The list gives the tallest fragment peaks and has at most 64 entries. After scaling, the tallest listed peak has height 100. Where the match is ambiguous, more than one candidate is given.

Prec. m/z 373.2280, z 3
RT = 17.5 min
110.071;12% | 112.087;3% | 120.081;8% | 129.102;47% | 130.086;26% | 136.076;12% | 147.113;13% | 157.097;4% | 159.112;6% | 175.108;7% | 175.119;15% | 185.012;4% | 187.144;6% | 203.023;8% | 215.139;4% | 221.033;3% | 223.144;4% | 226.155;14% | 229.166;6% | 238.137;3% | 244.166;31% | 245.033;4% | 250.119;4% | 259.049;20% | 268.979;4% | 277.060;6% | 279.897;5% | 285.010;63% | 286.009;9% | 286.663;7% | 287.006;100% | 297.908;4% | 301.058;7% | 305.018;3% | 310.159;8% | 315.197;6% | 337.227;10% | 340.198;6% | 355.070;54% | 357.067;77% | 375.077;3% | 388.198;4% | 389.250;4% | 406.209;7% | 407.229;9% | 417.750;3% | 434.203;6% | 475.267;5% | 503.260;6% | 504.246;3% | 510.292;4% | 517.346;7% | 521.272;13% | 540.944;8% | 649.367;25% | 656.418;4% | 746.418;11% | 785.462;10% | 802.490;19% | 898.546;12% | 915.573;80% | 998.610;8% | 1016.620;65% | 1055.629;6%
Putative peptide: TTLERKTLR - almost certain
Chemical formula: C47H88N16O15
Calculated mass: 1116.6615 Da
Mass error: +0.6 ppm
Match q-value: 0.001
Protein's organism: Homo sapiens
Ions assigned: immonium R-NH3 at 112.087, a2+ at 175.108, y1+ at 175.119, y5++ at 337.227, y3+ at 389.250, b7-NH3++ at 407.229, y4+ at 517.346, y5-NH3+ at 656.418, y6-NH3+ at 785.462, y6+ at 802.490, y7-NH3+ at 898.546, y7+ at 915.573, y8-H2O+ at 998.610, y8+ at 1016.620

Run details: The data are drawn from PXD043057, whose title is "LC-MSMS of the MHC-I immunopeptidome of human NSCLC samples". The sample comes from Homo sapiens. Sample details: material: lung tumor tissue; clinical group: non-small cell lung carcinoma; extract: MHC class I immunoprecipitation (W6/32), eluted peptides. Digestion: none; peptides measured without protease treatment. MS instrument: orbitrap.